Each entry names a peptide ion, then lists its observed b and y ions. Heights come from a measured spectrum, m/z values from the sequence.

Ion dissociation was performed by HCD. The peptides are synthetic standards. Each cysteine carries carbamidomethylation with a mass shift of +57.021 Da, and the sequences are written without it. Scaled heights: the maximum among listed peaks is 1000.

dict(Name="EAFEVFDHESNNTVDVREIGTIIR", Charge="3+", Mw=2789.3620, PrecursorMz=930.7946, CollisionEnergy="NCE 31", mz=np.array([175.119, 201.087, 348.155, 401.287, 477.198, 479.296, 528.830, 559.356, 576.266, 800.444, 801.483, 843.960, 908.482, 975.421, 977.011, 1034.525, 1056.652, 1108.059, 1157.593, 1222.114, 1295.648]), intensity=np.array([316, 158, 158, 35, 228, 35, 1000, 53, 70, 88, 88, 298, 333, 53, 684, 316, 123, 579, 158, 53, 35]), annotation=["y1", "b2", "b3", "y3", "b4", "y8 2+", "y9 2+", "y5", "b5", "y14 2+", "y7", "y15 2+", "y16 2+", "b8", "y17 2+", "y18 2+", "y9", "y19 2+", "y20 2+", "y21 2+", "y22 2+"])

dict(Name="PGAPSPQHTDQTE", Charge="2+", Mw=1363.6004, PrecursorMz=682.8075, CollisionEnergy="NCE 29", mz=np.array([148.060, 155.081, 226.119, 249.108, 323.171, 377.167, 410.203, 494.728, 558.757, 570.252, 605.770, 609.281, 635.315, 730.300, 772.374, 955.412, 988.448, 1042.444, 1116.507, 1139.496, 1267.555]), intensity=np.array([120, 530, 1000, 230, 110, 80, 250, 150, 210, 330, 70, 120, 90, 260, 190, 330, 130, 70, 110, 480, 140]), annotation=["y1", "b2", "b3", "y2", "b4", "y3", "b5", "b10 2+", "b11 2+", "y10 2+", "y11 2+", "b12 2+", "b7", "y6", "b8", "y8", "b10", "y9", "b11", "y10", "y12"])

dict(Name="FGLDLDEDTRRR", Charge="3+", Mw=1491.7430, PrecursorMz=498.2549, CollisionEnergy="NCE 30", mz=np.array([175.119, 205.097, 294.688, 318.181, 352.202, 416.723, 433.208, 474.236, 530.778, 588.292, 644.834, 673.345]), intensity=np.array([230, 230, 220, 30, 70, 210, 40, 110, 420, 640, 410, 1000]), annotation=["y1", "b2", "y4 2+", "b3", "y5 2+", "y6 2+", "b4", "y7 2+", "y8 2+", "y9 2+", "y10 2+", "y11 2+"])

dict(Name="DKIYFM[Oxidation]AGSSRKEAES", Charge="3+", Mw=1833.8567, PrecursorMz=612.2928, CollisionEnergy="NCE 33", mz=np.array([106.050, 235.092, 244.129, 306.130, 357.213, 407.694, 447.220, 475.731, 511.249, 515.239, 520.277, 563.267, 584.767, 658.301, 667.345, 719.368, 739.833, 765.375, 796.375, 806.400, 814.380, 893.432, 950.454, 1021.491, 1168.526, 1315.595]), intensity=np.array([111, 37, 1000, 25, 654, 49, 12, 49, 136, 25, 123, 37, 333, 593, 148, 37, 951, 62, 531, 99, 25, 123, 370, 457, 136, 49]), annotation=["y1", "y2", "b2", "y3", "b3", "b6 2+", "y8 2+", "y9 2+", "y10 2+", "b9 2+", "b4", "y5", "y11 2+", "y12 2+", "b5", "y6", "y13 2+", "b13 2+", "y14 2+", "y7", "b6", "y8", "y9", "y10", "y11", "y12"])

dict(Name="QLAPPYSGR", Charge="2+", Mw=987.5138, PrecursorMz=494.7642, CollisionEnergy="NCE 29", mz=np.array([175.119, 242.150, 290.148, 313.187, 319.172, 338.674, 482.236, 579.289, 676.341, 747.378, 860.462]), intensity=np.array([20, 200, 100, 200, 40, 930, 40, 420, 1000, 600, 30]), annotation=["y1", "b2", "y5 2+", "b3", "y3", "y6 2+", "y4", "y5", "y6", "y7", "y8"])

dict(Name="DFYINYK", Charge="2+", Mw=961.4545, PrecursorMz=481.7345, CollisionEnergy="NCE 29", mz=np.array([147.113, 263.103, 310.176, 350.687, 424.219, 426.166, 537.303, 700.366]), intensity=np.array([60, 210, 120, 30, 290, 40, 400, 1000]), annotation=["y1", "b2", "y2", "y5 2+", "y3", "b3", "y4", "y5"])

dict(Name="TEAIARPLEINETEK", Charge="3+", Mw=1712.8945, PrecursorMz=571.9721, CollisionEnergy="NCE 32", mz=np.array([147.113, 231.098, 276.155, 302.135, 377.203, 506.246, 536.780, 614.830, 620.289, 650.349, 706.891, 742.409, 806.931, 862.415, 1072.552, 1208.663, 1337.706]), intensity=np.array([90, 440, 50, 120, 80, 20, 10, 30, 40, 250, 250, 1000, 100, 20, 40, 20, 30]), annotation=["y1", "b2", "y2", "b3", "y3", "y4", "y9 2+", "y10 2+", "y5", "y11 2+", "y12 2+", "y13 2+", "y14 2+", "y7", "y9", "b11", "b12"])

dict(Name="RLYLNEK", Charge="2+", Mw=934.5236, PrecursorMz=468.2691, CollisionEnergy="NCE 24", mz=np.array([147.113, 270.192, 276.155, 330.695, 390.198, 395.216, 433.256, 503.282, 546.340, 660.383, 666.346, 779.430, 789.425]), intensity=np.array([640, 60, 220, 30, 120, 10, 200, 60, 470, 670, 30, 30, 1000]), annotation=["y1", "b2", "y2", "b5 2+", "y3", "b6 2+", "b3", "y4", "b4", "b5", "y5", "y6", "b6"])

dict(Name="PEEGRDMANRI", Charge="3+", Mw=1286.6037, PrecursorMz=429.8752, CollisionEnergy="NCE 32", mz=np.array([132.102, 227.103, 288.203, 342.651, 402.246, 466.740, 473.283, 531.261, 578.762, 595.783, 604.324, 719.350, 886.372]), intensity=np.array([80, 80, 20, 20, 50, 200, 70, 440, 20, 1000, 100, 80, 10]), annotation=["y1", "b2", "y2", "b6 2+", "y3", "y8 2+", "y4", "y9 2+", "b10 2+", "y10 2+", "y5", "y6", "b8"])

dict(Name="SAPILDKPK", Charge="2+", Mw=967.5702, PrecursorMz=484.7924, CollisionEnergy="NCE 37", mz=np.array([147.113, 159.076, 244.166, 256.129, 369.213, 372.261, 405.758, 487.287, 600.372, 713.456, 725.419, 810.508]), intensity=np.array([70, 160, 620, 70, 10, 230, 400, 190, 1000, 470, 20, 210]), annotation=["y1", "b2", "y2", "b3", "b4", "y3", "y7 2+", "y4", "y5", "y6", "b7", "y7"])

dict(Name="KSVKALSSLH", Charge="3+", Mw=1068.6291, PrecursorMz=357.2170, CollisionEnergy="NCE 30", mz=np.array([156.077, 216.134, 257.671, 269.161, 278.658, 314.213, 315.203, 356.193, 378.224, 427.758, 443.225, 443.298, 471.274, 514.335, 556.309, 627.346, 755.441]), intensity=np.array([1000, 20, 10, 150, 10, 20, 70, 110, 190, 20, 460, 40, 100, 30, 170, 210, 90]), annotation=["y1", "b2", "b5 2+", "y2", "y5 2+", "b6 2+", "b3", "y3", "y7 2+", "y8 2+", "y4", "b4", "y9 2+", "b5", "y5", "y6", "y7"])

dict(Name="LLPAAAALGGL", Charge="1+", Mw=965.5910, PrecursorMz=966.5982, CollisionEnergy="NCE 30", mz=np.array([132.102, 189.123, 227.175, 246.145, 324.228, 359.229, 395.265, 430.266, 466.302, 501.303, 537.340, 572.340, 608.377, 721.461, 740.430, 835.504]), intensity=np.array([15, 29, 59, 74, 59, 132, 103, 59, 221, 59, 397, 44, 1000, 103, 456, 44]), annotation=["y1", "y2", "b2", "y3", "b3", "y4", "b4", "y5", "b5", "y6", "b6", "y7", "b7", "b8", "y9", "b10"])